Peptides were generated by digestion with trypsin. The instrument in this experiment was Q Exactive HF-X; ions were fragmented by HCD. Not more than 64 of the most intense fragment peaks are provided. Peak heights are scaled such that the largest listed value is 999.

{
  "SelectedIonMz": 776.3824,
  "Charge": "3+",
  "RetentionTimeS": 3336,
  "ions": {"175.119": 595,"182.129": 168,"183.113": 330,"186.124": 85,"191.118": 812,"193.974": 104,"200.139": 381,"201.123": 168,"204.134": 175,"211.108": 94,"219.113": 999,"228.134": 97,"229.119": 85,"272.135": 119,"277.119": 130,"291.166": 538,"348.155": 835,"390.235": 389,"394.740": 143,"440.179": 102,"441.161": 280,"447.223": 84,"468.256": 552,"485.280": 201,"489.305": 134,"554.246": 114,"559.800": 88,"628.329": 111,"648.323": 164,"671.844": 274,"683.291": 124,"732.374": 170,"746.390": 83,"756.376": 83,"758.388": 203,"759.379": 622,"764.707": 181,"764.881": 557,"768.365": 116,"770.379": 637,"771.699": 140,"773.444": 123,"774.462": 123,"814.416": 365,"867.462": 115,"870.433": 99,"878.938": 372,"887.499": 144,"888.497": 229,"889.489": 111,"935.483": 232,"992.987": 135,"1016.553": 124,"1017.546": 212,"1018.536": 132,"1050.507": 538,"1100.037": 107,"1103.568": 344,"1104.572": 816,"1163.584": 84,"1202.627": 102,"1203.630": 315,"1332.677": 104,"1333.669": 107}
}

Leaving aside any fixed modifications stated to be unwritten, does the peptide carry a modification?
No modification to report.

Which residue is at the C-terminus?
R, that is, arginine.

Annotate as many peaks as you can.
[(175.12, "y1 +R"), (394.74, "y7^2"), (1017.55, "y9 +ND"), (559.80, "y10^2 +T"), (628.33, "y11^2 +H"), (671.84, "y12^2 +S"), (764.88, "y13^2 +W"), (814.42, "y14^2 +V"), (878.94, "y15^2 +E"), (935.48, "y16^2 +L"), (992.99, "y17^2 +D"), (1050.51, "y18^2 +D"), (1100.04, "y19^2 +V"), (228.13, "b2 +QV"), (756.38, "y13-NH3^2"), (870.43, "y15-NH3^2"), (211.11, "b2-NH3"), (440.18, "b4-H2O"), (441.16, "b4-NH3"), (554.25, "b5-NH3"), (683.29, "b6-NH3"), (200.14, "a2"), (770.38, "parent-H2O^3")]

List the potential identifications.
QVDDLEVWSHTNDTIGSVRR
Posterior probability: 0.99

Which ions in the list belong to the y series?
y1, y7, y9, y10, y11, y12, y13, y14, y15, y16, y17, y18 and y19.

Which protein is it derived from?
Ubiquitin carboxyl-terminal hydrolase 9X (USP9X, Q93008), residues 898 to 917.

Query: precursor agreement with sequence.
Expected m/z 776.3840; deviation -2.1 ppm.